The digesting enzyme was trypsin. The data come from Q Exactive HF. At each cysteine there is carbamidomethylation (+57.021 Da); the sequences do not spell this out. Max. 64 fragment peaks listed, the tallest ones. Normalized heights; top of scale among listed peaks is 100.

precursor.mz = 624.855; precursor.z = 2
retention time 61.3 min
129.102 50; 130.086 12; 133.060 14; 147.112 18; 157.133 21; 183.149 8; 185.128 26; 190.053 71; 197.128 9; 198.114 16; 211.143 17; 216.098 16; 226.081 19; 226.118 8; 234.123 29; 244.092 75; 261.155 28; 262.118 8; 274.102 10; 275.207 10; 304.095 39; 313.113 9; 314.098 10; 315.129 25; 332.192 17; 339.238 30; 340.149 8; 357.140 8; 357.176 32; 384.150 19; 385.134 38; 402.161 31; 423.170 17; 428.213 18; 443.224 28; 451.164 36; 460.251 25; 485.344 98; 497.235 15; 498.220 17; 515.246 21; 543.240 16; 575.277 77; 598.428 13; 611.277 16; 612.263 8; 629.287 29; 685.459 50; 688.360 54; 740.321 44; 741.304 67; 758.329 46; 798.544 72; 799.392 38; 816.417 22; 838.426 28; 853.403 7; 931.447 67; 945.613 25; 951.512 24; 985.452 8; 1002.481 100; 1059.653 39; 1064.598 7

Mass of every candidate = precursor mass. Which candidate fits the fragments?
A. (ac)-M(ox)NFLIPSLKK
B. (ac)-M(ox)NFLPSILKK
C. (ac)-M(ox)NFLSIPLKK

Pick C, (ac)-M(ox)NFLSIPLKK.

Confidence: near certain, 99%
Peak assignments:
147.112	y1
275.207	y2
485.344	y4
598.428	y5
685.459	y6
798.544	y7
945.613	y8
1059.653	y9
190.053	b1
304.095	b2
451.164	b3
129.102	y1-18
130.086	y1-17
423.170	a3
339.238	internal PLK
Further peaks fit a co-eluting peptide: QSDAINELADQLDQANK/3 at m/z 624.97, with b2 216.098, y2 261.155, y3 332.192, b4 402.161, y4 460.251, b5 515.246, y5 575.277, b6 629.287, y6 688.360, b7 758.329, y7 816.417, y8 931.447, y9 1002.481